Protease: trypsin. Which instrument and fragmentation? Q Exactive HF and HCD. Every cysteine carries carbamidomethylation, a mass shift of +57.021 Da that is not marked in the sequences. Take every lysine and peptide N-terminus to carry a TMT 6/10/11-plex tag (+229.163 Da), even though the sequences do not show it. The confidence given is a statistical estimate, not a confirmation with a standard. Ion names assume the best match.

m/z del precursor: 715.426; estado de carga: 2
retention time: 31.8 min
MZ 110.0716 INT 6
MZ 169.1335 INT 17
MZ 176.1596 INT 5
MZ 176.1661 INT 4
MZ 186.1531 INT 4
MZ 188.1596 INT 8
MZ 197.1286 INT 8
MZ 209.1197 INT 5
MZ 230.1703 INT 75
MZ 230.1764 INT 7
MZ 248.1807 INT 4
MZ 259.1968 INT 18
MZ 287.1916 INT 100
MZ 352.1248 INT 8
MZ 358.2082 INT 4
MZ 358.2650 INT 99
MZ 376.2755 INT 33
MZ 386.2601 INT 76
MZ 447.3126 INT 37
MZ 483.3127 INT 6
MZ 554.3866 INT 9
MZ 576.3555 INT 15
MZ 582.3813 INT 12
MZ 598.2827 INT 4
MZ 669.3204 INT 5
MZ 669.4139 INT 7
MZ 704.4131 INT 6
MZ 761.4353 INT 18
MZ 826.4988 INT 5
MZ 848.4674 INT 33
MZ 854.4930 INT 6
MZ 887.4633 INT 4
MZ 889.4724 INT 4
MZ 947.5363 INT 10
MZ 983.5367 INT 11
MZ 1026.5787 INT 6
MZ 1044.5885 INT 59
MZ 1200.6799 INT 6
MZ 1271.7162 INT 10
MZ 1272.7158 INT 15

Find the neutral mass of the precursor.
The calculation (m/z − 1.00728) × 2 returns 1428.837 Da.

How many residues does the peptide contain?
It has 10 residues.

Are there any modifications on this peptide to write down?
No, nothing to report.

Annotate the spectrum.
376.2755 is y1 +K, 447.3126 is y2 +A, 576.3555 is y3 +E, 704.4131 is y4 +Q, 761.4353 is y5 +G, 848.4674 is y6 +S, 947.5363 is y7 +V, 1044.5885 is y8 +P, 287.1916 is b1 +G, 386.2601 is b2 +V, 483.3127 is b3 +P, 582.3813 is b4 +V, 669.4139 is b5 +S, 854.4930 is b7 +GQ, 983.5367 is b8 +E, 1026.5787 is y8-H2O, 259.1968 is a1, 358.2650 is a2, 554.3866 is a4, 826.4988 is a7, 169.1335 is VP-CO internal, 197.1286 is VP internal, 598.2827 is PVSGQE internal, 230.1703 is whole tag

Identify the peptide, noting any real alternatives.
1. GVPVSGQEAK: very high, 99%

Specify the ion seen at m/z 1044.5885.
m/z: 1044.5885 | Ion: y8 | Description: the last 8 residues (PVSGQEAK), charge 1+

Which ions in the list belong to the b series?
b1, b2, b3, b4, b5, b7 and b8.

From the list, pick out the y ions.
y1, y2, y3, y4, y5, y6, y7 and y8.

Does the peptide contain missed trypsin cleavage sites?
None present.